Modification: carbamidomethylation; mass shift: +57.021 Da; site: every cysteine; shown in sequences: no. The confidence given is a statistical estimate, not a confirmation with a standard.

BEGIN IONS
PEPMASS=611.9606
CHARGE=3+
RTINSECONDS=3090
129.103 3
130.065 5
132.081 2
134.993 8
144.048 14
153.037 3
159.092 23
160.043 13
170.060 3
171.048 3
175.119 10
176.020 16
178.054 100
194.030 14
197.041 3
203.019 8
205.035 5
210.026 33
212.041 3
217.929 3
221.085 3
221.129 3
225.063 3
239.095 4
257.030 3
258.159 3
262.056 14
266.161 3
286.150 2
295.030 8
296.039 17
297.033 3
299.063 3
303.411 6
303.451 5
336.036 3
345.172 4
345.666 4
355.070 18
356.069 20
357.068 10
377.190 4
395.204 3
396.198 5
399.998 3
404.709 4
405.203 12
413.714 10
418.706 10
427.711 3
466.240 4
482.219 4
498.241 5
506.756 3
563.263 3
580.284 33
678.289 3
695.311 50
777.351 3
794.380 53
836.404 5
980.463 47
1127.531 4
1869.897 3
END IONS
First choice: HKEPNTFWVDNYQR
ID confidence: 0.99
Not ruled out: none found
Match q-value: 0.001; Protein match: Exosome complex component RRP40 (Dvir\GJ22758, B4LVK2); Protein positions: 49-62; Protein's organism: Drosophila virilis; Residues the ladder does not order: H1-K2, P4-T6, Y12-Q13
Peak identities:
W immonium: 159.09
y1: 175.12
b2: 266.16
y2-17: 286.15
b6-18^2: 345.17
b6-17^2: 345.67
b3-18: 377.19
b3: 395.20
b7-18^2: 418.71
b7^2: 427.71
y3: 466.24
y7-17^2: 482.22
y4-17: 563.26
y4: 580.28
y5-17: 678.29
y5: 695.31
y6-17: 777.35
y6: 794.38
b7-18: 836.40
y7: 980.46
y8: 1127.53

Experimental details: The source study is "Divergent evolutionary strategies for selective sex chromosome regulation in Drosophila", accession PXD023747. The sample derives from Drosophila virilis. Sample conditions: treatment: FLAG-only control pull-down; extract: anti-FLAG affinity purification, on-bead tryptic digest. Proteins were digested with trypsin. The peptide ions were fragmented by HCD; the mass spectrometer was Q Exactive HF.